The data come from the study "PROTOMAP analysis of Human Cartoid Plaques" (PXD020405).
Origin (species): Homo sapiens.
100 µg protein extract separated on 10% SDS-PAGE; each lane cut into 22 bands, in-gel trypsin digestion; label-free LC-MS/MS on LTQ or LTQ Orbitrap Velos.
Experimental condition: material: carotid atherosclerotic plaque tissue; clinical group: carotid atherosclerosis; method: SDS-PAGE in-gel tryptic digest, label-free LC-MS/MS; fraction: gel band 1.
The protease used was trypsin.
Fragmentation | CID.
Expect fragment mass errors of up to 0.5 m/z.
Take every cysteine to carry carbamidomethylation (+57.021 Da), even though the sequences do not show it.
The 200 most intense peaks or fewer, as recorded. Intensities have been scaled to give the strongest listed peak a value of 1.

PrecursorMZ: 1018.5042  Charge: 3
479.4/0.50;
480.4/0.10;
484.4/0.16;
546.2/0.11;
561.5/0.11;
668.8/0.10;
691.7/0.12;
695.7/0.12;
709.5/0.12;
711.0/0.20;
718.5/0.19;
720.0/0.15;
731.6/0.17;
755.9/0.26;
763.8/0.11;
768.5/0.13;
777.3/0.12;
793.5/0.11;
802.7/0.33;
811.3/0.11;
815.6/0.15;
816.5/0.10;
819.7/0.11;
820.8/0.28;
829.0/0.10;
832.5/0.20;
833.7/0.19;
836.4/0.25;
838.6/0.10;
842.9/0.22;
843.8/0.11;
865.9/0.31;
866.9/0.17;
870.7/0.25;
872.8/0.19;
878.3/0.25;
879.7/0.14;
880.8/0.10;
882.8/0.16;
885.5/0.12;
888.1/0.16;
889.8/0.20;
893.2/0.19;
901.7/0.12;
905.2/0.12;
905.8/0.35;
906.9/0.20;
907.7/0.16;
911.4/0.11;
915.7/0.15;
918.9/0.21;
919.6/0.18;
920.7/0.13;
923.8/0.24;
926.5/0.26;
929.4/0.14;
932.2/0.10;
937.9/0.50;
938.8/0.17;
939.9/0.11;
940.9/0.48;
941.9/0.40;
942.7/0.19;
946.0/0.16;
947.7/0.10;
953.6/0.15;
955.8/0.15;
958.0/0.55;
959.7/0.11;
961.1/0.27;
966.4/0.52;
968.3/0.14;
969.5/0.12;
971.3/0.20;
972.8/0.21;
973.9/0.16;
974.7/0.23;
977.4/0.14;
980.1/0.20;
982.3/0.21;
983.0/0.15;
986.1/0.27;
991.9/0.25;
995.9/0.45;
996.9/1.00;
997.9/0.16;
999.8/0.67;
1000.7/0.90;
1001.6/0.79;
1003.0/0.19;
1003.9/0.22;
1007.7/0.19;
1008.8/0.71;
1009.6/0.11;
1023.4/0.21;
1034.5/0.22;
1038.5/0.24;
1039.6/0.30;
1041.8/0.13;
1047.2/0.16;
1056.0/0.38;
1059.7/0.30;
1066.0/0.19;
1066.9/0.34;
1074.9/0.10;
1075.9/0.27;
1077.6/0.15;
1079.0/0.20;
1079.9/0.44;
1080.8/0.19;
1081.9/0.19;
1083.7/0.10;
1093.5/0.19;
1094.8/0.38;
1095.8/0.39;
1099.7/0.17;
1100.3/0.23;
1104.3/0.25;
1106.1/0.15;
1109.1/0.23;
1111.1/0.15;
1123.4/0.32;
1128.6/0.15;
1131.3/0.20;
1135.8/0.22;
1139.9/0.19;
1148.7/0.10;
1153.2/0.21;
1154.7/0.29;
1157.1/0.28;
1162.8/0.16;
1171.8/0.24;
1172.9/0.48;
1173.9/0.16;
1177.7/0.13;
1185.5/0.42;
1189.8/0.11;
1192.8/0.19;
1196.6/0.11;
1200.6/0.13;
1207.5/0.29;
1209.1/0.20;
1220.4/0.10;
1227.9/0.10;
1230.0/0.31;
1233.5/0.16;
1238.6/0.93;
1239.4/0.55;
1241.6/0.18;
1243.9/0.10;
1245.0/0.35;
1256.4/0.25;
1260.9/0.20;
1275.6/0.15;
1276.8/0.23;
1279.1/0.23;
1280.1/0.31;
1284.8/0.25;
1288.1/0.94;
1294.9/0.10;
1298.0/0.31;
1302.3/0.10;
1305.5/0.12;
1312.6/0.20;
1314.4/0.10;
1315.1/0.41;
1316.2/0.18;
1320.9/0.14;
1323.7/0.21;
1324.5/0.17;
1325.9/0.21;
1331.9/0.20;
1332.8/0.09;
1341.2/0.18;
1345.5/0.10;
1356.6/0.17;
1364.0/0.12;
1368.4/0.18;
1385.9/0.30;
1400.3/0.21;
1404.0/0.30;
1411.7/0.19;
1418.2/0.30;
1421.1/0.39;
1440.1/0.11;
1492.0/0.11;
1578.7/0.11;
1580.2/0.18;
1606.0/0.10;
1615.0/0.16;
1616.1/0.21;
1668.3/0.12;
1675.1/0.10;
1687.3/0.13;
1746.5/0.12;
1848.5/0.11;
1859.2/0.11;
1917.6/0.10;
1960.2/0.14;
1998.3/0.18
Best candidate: TEDSGLQTQVIAAATQCALSTSQLVACTK isolated at M+1, probability 40%; or TEDSGLQTQVIAAATQ[Deamidated]CALSTSQLVACTK, probability 35%; or TEDSGLQTQVIAAATQCALSTSQ[Deamidated]LVACTK, probability 10%
Protein match: Talin-1 (TLN1, Q9Y490)
Precursor neutral mass: 3052.491 Da (M+1 peak)
Annotated peaks under the best match: y4 = 479.4 | y4 isotope = 480.4 | y6 = 691.7 | b7 = 731.6 | y7 = 819.7 | b8 = 832.5 | b17++ = 888.1 | y17++ = 905.8 | b18++ = 923.8 | y9 = 1007.7 | y20++ = 1047.2 | b10 = 1059.7 | y10 = 1094.8 | b11 or b23-H2O++ = 1172.9 | b12 = 1243.9 | b14 = 1385.9 | b16 = 1615.0